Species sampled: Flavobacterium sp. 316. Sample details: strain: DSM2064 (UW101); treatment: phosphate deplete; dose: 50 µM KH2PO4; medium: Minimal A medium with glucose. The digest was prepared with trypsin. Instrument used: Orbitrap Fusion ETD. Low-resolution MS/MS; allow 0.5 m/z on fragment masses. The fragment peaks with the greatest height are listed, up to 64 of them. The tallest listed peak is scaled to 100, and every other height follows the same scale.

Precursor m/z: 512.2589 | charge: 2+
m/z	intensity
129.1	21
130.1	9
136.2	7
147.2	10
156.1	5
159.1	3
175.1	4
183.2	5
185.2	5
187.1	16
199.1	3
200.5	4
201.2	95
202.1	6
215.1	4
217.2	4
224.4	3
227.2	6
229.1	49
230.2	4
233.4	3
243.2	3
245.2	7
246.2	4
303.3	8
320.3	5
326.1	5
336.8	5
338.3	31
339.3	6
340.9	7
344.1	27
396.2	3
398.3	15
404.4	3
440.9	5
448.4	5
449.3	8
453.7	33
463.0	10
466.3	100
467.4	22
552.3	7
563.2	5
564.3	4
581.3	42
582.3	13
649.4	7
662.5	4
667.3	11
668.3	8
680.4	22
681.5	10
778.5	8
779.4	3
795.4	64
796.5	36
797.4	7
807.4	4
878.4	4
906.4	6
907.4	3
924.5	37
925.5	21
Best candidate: VEDVDYRK
Confidence in the match: 0.99
Formula: C44H70N12O16; Monoisotopic mass: 1022.5033 Da; Mass error: -0.0 ppm; Share of listed intensity explained: 71%; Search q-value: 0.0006; Order not fixed by the main ion series: none
Annotated peaks:
129.1	21	y1-H2O
130.1	9	?
136.2	7	imm(Y)
147.2	10	y1
156.1	5	?
159.1	3	?
175.1	4	?
183.2	5	?
185.2	5	?
187.1	16	?
199.1	3	?
200.5	4	?
201.2	95	a2
202.1	6	?
215.1	4	?
217.2	4	?
224.4	3	?
227.2	6	?
229.1	49	b2
230.2	4	?
233.4	3	?
243.2	3	?
245.2	7	?
246.2	4	?
303.3	8	y2
320.3	5	?
326.1	5	b3-H2O
336.8	5	?
338.3	31	?
339.3	6	?
340.9	7	?
344.1	27	b3
396.2	3	?
398.3	15	y6²⁺
404.4	3	?
440.9	5	?
448.4	5	y3-H2O
449.3	8	y3-NH3
453.7	33	?
463.0	10	y7²⁺
466.3	100	y3
467.4	22	y3 isotope
552.3	7	?
563.2	5	?
564.3	4	?
581.3	42	y4
582.3	13	y4 isotope
649.4	7	?
662.5	4	y5-H2O
667.3	11	?
668.3	8	?
680.4	22	y5
681.5	10	y5 isotope
778.5	8	y6-NH3
779.4	3	y6-NH3 isotope
795.4	64	y6
796.5	36	y6 isotope
797.4	7	?
807.4	4	?
878.4	4	?
906.4	6	y7-H2O
907.4	3	?
924.5	37	y7
925.5	21	y7 isotope